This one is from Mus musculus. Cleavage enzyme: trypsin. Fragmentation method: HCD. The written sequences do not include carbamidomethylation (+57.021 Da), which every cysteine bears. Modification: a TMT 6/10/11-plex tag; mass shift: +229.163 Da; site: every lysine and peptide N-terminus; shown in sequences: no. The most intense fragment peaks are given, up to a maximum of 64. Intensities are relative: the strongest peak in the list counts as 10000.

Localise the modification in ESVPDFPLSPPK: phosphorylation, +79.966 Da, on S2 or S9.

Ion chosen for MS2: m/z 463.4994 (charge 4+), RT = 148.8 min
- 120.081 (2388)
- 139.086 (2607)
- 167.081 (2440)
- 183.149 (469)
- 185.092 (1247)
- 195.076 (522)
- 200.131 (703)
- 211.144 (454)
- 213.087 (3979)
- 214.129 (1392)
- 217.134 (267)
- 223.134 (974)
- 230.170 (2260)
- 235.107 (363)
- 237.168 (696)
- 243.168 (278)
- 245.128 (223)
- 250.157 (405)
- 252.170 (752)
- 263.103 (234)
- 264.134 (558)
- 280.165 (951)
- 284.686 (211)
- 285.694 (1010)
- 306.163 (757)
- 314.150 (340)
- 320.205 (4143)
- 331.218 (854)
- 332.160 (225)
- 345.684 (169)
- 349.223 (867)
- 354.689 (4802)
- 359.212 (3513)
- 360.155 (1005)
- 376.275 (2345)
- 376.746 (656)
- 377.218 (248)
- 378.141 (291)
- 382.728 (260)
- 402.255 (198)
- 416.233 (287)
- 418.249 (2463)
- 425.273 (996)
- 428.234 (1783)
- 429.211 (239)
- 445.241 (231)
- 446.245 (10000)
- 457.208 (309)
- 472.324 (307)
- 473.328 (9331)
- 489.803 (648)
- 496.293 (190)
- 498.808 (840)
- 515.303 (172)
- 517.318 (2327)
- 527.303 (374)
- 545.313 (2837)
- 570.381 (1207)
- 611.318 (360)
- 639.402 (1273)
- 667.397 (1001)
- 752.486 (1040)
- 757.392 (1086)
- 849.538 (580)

Compatible with b2 at 446.245, b3 at 545.313 and b5 at 757.392: S9. Not compatible: S2. The site is S9, and the peptide is written ESVPDFPLS(+79.97)PPK.

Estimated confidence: 99%
Peak annotations:
376.275 y1
473.328 y2
237.168 y2++
570.381 y3
285.694 y3++
359.212 b1
446.245 b2
545.313 b3
757.392 b5
639.402 y4-H3PO4
320.205 y4-H3PO4++
752.486 y5-H3PO4
376.746 y5-H3PO4++
849.538 y6-H3PO4
425.273 y6-H3PO4++
498.808 y7-H3PO4++
428.234 b2-H2O
527.303 b3-H2O
331.218 a1
418.249 a2
517.318 a3
183.149 int PL-CO
185.092 int PD-CO
211.144 int PL
213.087 int PD
217.134 int FP-CO
235.107 int DF-CO
245.128 int FP
263.103 int DF
360.155 int PDF
378.141 int PLS(+79.97)
457.208 int PDFP
120.081 imm F
230.170 tag ion